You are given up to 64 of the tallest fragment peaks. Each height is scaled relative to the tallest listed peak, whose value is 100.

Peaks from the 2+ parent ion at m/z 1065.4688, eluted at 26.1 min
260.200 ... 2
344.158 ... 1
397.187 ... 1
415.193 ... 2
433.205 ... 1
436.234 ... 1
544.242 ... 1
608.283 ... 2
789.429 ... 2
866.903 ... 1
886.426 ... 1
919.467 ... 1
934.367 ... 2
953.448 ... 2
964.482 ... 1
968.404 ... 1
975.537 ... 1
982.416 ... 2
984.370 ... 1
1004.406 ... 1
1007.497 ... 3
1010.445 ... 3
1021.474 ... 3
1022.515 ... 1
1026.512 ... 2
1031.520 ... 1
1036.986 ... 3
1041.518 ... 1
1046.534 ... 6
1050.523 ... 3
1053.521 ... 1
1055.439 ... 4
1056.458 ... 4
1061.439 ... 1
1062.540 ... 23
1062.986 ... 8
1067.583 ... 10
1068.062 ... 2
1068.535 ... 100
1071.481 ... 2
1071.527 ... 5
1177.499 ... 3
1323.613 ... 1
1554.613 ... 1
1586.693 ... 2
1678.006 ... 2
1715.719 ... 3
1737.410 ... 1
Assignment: GGQTAESSDTSGVSDSDLSTTK [0.90]
Modifications: none
Molecular formula: C82H136N24O42
Calculated mass: 2128.9244 Da
Mass error: -0.6 ppm
Share of listed intensity explained: 10%
Bonds covered: 6 of 21
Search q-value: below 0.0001
Measured neutral mass: 2128.923 Da
Ion assignments:
ion	m/z
b4	344.158
b5-H2O	397.187
b5	415.193
y4	436.234
b6	544.242
b10	934.367
y9	953.448
precursor-H2O²⁺	1056.458
b13	1177.499
y16	1586.693
y17	1715.719

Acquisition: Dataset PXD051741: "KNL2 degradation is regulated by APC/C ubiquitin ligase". The sample originates from Arabidopsis thaliana. Experimental condition: extract: IgG bead affinity purification, in-gel tryptic digest. Proteolysis: trypsin. Instrument = maXis.